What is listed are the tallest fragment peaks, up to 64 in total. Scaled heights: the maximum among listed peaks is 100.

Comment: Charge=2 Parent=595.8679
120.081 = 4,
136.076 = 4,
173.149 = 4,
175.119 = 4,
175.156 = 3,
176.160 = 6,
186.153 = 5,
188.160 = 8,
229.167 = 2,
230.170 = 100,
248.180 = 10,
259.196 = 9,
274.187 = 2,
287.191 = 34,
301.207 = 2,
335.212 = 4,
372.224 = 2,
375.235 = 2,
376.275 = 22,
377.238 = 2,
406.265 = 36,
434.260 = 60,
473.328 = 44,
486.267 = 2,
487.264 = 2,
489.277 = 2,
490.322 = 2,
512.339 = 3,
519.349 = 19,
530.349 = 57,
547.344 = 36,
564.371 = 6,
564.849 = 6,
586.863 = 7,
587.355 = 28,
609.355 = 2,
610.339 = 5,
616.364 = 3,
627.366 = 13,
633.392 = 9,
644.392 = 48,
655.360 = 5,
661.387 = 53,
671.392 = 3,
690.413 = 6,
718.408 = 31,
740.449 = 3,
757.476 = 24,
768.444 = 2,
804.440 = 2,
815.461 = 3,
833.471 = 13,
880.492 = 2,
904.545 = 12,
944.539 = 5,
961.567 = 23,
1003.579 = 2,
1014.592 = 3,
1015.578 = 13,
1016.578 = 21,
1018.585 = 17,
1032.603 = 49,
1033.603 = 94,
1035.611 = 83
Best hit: (tmt)-GFLNGPK(tmt) (near certain, 99%)
Molecular formula: C50[13C]8H93N11[15N]2O13
Calculated monoisotopic mass: 1189.7225 Da
Explained intensity: 61%
Bond coverage: 6 of 6
Measured neutral mass: 1189.721 Da
Residues whose order the peaks leave open: none
Peak labels: 120.081 -> immonium F; 230.170 -> intact tag; 259.196 -> a1+; 287.191 -> b1+; 376.275 -> y1+; 406.265 -> a2+; 434.260 -> b2+; 473.328 -> y2+; 512.339 -> y3-H2O+; 519.349 -> a3+; 530.349 -> y3+; 547.344 -> b3+; 586.863 -> precursor-H2O++; 587.355 -> precursor-NH3++; 627.366 -> y4-NH3+; 633.392 -> a4+; 644.392 -> y4+; 661.387 -> b4+; 690.413 -> a5+; 718.408 -> b5+; 740.449 -> y5-NH3+; 757.476 -> y5+; 815.461 -> b6+; 904.545 -> y6+

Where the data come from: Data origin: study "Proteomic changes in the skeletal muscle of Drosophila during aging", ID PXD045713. The sample comes from Drosophila melanogaster. The sample: run type: fraction series; strain: w1118; material: thorax (skeletal muscle), male; mixed conditions: age 1 week and 8 weeks; fraction: 10. Proteins were cut into peptides with trypsin. Peptides were fragmented with HCD and the spectra were recorded on Orbitrap Fusion.